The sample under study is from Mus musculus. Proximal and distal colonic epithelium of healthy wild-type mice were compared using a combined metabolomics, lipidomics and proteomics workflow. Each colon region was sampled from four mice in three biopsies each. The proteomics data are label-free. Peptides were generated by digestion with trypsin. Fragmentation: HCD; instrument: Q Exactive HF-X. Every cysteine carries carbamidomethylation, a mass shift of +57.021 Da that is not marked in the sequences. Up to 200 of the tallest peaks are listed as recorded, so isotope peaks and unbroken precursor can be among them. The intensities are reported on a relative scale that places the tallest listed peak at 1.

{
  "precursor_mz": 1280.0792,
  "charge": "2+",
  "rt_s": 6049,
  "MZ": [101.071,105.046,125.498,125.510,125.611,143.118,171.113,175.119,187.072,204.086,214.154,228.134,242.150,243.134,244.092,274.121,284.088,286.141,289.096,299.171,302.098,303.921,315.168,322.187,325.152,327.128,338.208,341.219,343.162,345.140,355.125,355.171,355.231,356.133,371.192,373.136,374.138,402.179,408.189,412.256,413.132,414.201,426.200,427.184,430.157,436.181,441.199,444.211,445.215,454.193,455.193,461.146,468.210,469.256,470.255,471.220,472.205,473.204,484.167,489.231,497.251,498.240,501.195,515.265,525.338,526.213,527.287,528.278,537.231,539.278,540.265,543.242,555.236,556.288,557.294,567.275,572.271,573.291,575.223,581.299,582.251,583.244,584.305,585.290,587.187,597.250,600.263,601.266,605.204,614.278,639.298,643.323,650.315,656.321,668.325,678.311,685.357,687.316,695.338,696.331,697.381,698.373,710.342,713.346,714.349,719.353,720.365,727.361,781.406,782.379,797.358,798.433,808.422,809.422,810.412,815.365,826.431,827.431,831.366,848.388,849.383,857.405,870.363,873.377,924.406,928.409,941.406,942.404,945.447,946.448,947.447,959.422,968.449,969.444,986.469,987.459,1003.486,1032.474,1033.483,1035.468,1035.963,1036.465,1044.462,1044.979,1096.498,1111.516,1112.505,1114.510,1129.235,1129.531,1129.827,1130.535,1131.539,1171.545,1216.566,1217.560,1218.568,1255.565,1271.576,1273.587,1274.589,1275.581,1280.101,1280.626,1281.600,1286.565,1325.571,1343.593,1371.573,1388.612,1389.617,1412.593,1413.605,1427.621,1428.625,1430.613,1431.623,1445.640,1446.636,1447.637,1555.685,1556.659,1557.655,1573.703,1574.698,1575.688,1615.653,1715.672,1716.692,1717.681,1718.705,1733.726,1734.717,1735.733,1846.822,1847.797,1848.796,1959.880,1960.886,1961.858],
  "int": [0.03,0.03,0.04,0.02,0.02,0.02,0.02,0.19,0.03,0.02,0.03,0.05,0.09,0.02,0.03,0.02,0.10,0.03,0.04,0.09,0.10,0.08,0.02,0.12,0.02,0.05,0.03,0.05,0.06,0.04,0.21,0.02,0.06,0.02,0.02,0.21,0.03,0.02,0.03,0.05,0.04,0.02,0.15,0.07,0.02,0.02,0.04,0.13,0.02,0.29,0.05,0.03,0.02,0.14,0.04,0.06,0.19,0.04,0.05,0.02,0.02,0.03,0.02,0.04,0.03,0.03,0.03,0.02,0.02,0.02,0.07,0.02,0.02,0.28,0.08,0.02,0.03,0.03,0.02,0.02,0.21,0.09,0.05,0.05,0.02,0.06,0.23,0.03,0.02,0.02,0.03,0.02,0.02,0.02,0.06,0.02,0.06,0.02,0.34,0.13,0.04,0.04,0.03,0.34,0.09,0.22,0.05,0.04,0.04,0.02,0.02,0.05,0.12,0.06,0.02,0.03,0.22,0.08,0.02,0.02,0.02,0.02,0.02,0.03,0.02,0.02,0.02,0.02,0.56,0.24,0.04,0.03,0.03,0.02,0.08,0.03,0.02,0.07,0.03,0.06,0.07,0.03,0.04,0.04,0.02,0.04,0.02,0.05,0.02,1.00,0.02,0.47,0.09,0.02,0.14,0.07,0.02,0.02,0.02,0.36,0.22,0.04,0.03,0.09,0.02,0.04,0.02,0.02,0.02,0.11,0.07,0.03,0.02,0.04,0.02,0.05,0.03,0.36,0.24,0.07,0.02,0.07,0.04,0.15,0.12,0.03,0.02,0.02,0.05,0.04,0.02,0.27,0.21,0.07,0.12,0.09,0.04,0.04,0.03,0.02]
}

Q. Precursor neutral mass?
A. 2558.144 Da = 2 × (m/z − 1.00728).

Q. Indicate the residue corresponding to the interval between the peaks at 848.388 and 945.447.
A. Gap 97.059: proline (P), residue mass 97.053.

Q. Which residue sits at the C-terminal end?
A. R, that is, arginine.

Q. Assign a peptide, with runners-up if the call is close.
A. EGDAVQLLCQGDGSPSPEYSFFR
P(correct): 99%

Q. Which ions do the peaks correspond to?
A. y1 at 175.119 | y2 at 322.187 | y3 at 469.256 | y4 at 556.288 | y5 at 719.353 | y6 at 848.388 | y7 at 945.447 | y8 at 1032.474 | y9 at 1129.531 | y10 at 1216.566 | y11 at 1273.587 | y12 at 1388.612 | y13 at 1445.640 | y14 at 1573.703 | y15 at 1733.726 | y16 at 1846.822 | y17 at 1959.880 | b2 at 187.072 | b3 at 302.098 | b4 at 373.136 | b5 at 472.205 | b6 at 600.263 | b7 at 713.346 | b8 at 826.431 | b9 at 986.469 | b11 at 1171.545 | b12 at 1286.565 | b13 at 1343.593 | b14 at 1430.613 | y6-NH3 at 831.366 | y9-H2O at 1111.516 | y9-NH3 at 1112.505 | y11-H2O at 1255.565 | y13-H2O at 1427.621 | y14-H2O at 1555.685 | y14-NH3 at 1556.659 | y15-NH3 at 1716.692 | y18-H2O++ at 1035.468 | b3-H2O at 284.088 | b4-H2O at 355.125 | b5-H2O at 454.193 | b6-H2O at 582.251 | b7-H2O at 695.338 | b8-H2O at 808.422 | b9-H2O at 968.449 | b13-H2O at 1325.571 | a4 at 345.140 | a5 at 444.211 | a6 at 572.271 | a8 at 798.433 | internal AV-CO at 143.118 | internal AV at 171.113 | internal QL-CO at 214.154 | internal VQ at 228.134 | internal QL at 242.150 | internal GDA at 244.092 | internal LC at 274.121 | internal DAV at 286.141 | internal CQ at 289.096 | internal AVQ at 299.171 | internal VQL at 341.219 | internal GDAV at 343.162 | internal QLL at 355.231 | internal LCQ at 402.179 | internal AVQL at 412.256 | internal DAVQ at 414.201 | internal CQGD at 461.146 | internal QLLC at 515.265 | imm(Q) at 101.071 | b4 13C at 374.138 | a5 13C at 445.215 | b5-H2O 13C at 455.193 | y3 13C at 470.255 | b5 13C at 473.204 | y4 13C at 557.294 | b6 13C at 601.266 | b7 13C at 714.349 | b8-H2O 13C at 809.422 | b8 13C at 827.431 | y7 13C at 946.448 | y7 13C2 at 947.447 | b9-H2O 13C at 969.444 | y8 13C at 1033.483 | y18-H2O++ 13C at 1035.963 | y18-H2O++ 13C2 at 1036.465 | y9 13C at 1130.535 | y9 13C2 at 1131.539 | y10 13C at 1217.560 | y10 13C2 at 1218.568 | y11 13C at 1274.589 | y12 13C at 1389.617 | y13-H2O 13C at 1428.625 | b14 13C at 1431.623 | y13 13C at 1446.636 | y13 13C2 at 1447.637 | y14-NH3 13C at 1557.655 | y14 13C at 1574.698 | y14 13C2 at 1575.688 | y15-NH3 13C at 1717.681 | y15 13C at 1734.717 | y15 13C2 at 1735.733 | y17 13C at 1960.886

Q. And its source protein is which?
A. Basal cell adhesion molecule (Bcam, Q9R069), residues 276 to 298.

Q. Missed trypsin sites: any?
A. No site was missed.

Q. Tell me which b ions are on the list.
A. b2, b3, b4, b5, b6, b7, b8, b9, b11, b12, b13 and b14.

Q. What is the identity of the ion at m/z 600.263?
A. m/z 600.263 represents b6, namely the first 6 residues (EGDAVQ), charge 1+.